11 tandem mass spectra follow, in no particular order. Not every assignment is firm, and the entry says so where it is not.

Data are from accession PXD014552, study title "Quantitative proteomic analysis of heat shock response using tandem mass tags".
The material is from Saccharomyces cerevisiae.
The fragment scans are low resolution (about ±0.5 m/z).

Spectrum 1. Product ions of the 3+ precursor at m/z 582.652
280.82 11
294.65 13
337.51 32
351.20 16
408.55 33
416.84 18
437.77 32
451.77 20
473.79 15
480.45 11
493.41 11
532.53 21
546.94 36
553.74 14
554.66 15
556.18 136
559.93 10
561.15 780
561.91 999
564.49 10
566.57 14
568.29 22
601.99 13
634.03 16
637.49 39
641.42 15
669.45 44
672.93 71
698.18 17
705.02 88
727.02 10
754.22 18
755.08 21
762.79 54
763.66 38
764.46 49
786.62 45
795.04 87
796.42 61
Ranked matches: no confident match

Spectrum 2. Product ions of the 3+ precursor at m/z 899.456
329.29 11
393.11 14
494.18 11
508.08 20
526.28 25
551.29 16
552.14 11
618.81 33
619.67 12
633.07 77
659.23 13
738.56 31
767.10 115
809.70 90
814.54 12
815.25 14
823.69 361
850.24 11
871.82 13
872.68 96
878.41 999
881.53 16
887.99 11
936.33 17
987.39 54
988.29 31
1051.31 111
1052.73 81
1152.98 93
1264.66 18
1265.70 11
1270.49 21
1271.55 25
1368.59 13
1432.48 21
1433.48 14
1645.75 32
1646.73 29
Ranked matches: unassigned

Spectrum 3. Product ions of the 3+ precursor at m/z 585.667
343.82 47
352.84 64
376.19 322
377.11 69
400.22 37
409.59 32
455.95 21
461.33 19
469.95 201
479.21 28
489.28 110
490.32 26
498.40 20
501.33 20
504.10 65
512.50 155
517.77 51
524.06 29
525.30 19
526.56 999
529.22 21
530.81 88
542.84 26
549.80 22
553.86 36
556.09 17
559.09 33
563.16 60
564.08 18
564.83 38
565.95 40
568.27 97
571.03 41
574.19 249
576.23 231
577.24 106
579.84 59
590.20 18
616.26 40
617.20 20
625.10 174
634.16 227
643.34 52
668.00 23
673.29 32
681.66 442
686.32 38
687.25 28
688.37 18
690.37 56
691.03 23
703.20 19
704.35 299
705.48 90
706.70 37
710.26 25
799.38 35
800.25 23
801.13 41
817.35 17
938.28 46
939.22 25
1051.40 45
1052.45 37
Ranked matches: {"[TMT6plex]-YVAM[Oxidation]NNIQSIK[TMT6plex]": 0.99}
Elemental formula: C72[13C]8H133N17[15N]2O22S
Backbone bonds with an ion: 8 of 10
Fragment matches:
y1	376.19
y2	489.28
y3	576.23
y4	704.35
y5	817.35
y10(2+)	681.66
b3	563.16
b4	710.26
b6	938.28
b6(2+)	469.95
b7	1051.40
b7(2+)	526.56
b9(2+)	634.16
b10(2+)	690.37
y4-18	686.32
y5-18	799.38
y1 13C	377.11
y2 13C	490.32
b3 13C	564.08
y3 13C	577.24
y4 13C	705.48
y5-18 13C	800.25
b6 13C	939.22
b7 13C	1052.45

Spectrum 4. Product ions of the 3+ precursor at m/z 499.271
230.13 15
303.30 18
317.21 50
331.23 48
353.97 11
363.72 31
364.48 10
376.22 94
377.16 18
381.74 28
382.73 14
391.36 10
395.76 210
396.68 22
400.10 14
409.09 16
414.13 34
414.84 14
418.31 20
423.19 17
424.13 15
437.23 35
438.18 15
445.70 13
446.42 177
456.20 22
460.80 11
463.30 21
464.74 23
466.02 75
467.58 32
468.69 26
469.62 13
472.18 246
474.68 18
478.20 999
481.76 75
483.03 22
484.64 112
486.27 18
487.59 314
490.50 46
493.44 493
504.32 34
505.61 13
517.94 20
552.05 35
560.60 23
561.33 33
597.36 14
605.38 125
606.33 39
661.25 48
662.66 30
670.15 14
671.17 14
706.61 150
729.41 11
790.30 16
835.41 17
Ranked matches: {"[TMT6plex]-M[Oxidation]FHETTQK[TMT6plex]": 0.99}
Elemental formula: C60[13C]8H108N14[15N]2O19S
Backbone bonds with an ion: 5 of 7
Fragment matches:
y1	376.22
y2	504.32
y3	605.38
y4	706.61
b3	661.25
b3(2+)	331.23
b4(2+)	395.76
b5(2+)	446.42
b5-18(2+)	437.23
b6-18(2+)	487.59
y6-17(2+) or y6-18(2+)	478.20
parent-18(3+)	493.44
y3 13C	606.33

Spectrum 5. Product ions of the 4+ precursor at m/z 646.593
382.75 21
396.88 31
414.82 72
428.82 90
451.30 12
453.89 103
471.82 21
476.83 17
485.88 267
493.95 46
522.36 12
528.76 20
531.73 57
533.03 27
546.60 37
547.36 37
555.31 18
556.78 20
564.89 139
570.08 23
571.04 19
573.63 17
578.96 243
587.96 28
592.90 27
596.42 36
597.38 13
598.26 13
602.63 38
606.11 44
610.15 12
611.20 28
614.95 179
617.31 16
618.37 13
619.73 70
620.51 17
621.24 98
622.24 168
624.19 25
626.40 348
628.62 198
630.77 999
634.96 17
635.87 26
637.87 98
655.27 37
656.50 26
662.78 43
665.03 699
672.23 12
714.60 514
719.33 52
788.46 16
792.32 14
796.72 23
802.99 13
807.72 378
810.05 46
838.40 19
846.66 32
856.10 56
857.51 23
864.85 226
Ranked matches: {"[TMT6plex]-M[Oxidation]TPSGHNWVSGQGAGPRIEK[TMT6plex]": 0.99}
Elemental formula: C106[13C]8H181N31[15N]2O33S
Backbone bonds with an ion: 6 of 19
Fragment matches:
y10(2+)	621.24
y11(2+)	665.03
y12(2+)	714.60
y13(2+)	807.72
y14(2+)	864.85
b5	719.33
b6(2+)	428.82
b7(2+)	485.88
b8(2+)	578.96
b9(2+)	628.62
a3	547.36

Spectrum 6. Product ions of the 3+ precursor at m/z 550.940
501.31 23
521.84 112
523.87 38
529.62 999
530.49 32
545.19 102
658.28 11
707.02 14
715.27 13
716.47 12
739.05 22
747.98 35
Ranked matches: unidentified

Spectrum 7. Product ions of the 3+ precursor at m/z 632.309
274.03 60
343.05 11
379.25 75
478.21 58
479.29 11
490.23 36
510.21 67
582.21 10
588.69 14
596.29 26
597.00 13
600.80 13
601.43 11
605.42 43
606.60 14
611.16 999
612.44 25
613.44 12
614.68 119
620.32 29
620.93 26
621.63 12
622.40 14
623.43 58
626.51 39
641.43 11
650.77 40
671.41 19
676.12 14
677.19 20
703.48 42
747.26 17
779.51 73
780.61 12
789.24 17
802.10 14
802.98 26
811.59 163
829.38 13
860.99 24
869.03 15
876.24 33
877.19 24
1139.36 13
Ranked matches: {"[TMT6plex]-ARANDM[Oxidation]DSIGESEVR": 0.99}
Elemental formula: C72[13C]4H128N23[15N]O30S
Backbone bonds with an ion: 5 of 14
Fragment matches:
y2	274.03
y4	490.23
y8	876.24
b5(2+)	379.25
b11(2+)	703.48
b13(2+)	811.59
b14(2+)	860.99
parent-18(3+)	626.51
y8 13C	877.19

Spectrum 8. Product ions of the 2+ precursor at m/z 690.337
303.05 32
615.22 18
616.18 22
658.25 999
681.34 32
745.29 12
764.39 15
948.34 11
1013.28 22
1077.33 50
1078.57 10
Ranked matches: no confident match

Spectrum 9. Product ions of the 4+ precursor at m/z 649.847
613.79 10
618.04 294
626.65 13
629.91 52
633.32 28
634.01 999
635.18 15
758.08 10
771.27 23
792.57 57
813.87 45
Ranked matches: unassigned

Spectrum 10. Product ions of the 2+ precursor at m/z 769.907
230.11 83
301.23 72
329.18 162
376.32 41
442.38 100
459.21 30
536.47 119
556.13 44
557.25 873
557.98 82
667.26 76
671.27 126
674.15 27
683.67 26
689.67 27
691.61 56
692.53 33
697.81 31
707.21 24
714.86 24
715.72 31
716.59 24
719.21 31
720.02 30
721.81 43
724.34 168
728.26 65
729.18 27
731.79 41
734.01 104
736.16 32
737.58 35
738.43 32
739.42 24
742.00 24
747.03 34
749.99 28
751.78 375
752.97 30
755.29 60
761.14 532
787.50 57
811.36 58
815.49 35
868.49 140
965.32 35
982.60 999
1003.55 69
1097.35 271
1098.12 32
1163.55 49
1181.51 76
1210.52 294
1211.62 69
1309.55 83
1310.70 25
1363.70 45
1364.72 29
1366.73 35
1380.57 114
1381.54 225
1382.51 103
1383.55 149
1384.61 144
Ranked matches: {"[TMT6plex]-VIDALQLT[Phospho]DK[GG]": 0.70}
Fragment matches:
y2	376.32
y8	1097.35
y9	1210.52
b1	329.18
b2	442.38
b8	1163.55
y3-98	459.21
a1	301.23
y3 or b3	557.25
b7 or y7	982.60
parent-18(2+)	761.14
y9 13C	1211.62

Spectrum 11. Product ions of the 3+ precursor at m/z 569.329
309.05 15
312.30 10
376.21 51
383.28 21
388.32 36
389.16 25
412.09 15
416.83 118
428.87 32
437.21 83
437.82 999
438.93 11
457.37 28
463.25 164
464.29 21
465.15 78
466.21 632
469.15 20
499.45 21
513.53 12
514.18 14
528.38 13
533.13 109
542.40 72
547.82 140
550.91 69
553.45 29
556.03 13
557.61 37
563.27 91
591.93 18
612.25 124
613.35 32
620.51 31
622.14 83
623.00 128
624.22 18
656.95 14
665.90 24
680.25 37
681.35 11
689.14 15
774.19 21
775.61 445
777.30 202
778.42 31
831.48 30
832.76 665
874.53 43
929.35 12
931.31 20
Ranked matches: {"[TMT6plex]-GVLLYGPPGC[Carbamidomethyl]SK[TMT6plex]": 0.99}
Elemental formula: C72[13C]8H130N16[15N]2O20S
Backbone bonds with an ion: 9 of 11
Fragment matches:
y1	376.21
y2	463.25
y4	680.25
y5	777.30
y6	874.53
y6(2+)	437.82
y7	931.31
y7(2+)	466.21
y8(2+)	547.82
b3	499.45
b4	612.25
b5	775.61
b6(2+)	416.83
b7(2+)	465.15
b9(2+)	542.40
b10(2+)	622.14
b11(2+)	665.90
b9-18(2+)	533.13
parent-18(3+)	563.27
y2 13C	464.29
y4 13C	681.35
y5 13C	778.42